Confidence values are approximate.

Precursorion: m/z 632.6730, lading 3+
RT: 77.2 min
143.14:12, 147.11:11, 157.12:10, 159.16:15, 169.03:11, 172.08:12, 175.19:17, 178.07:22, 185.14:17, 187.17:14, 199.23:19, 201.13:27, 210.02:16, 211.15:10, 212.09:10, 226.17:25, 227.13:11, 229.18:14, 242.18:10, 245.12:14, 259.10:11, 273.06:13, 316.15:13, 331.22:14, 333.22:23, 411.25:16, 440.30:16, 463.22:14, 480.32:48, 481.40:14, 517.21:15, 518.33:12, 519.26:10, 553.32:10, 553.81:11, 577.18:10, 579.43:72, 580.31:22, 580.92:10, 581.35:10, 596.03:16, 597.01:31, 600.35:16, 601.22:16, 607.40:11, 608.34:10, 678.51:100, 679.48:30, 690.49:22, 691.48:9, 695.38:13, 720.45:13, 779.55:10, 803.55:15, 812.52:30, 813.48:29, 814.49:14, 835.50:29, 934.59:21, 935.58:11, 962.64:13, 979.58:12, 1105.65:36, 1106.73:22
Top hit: SEH[+57.0215]PVIDVNGIVVFGTR (weak, 45%); alternatively [+57.0215]-SEHPVIDVNGIVVFGTR (very weak, 15%); alternatively SE[+57.0215]HPVIDVNGIVVFGTR (very weak, 10%); alternatively another sequence or form (very weak, 30%)
Too few site-determining ions to place the modification firmly.
Neutral mass: 1894.997 Da
Assigned peaks (best match): [(175.19, "y1"), (333.22, "y3"), (480.32, "y4"), (579.43, "y5"), (678.51, "y6"), (962.64, "y9"), (411.25, "b3"), (607.40, "b5"), (720.45, "b6"), (835.50, "b7"), (934.59, "b8"), (1105.65, "b10"), (553.32, "b10²⁺"), (481.40, "y4 13C"), (580.31, "y5 13C"), (679.48, "y6 13C"), (935.58, "b8 13C"), (1106.73, "b10 13C")]

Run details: Protease: trypsin. Fragmentation method: HCD. Fragment m/z values are accurate only to about 0.5.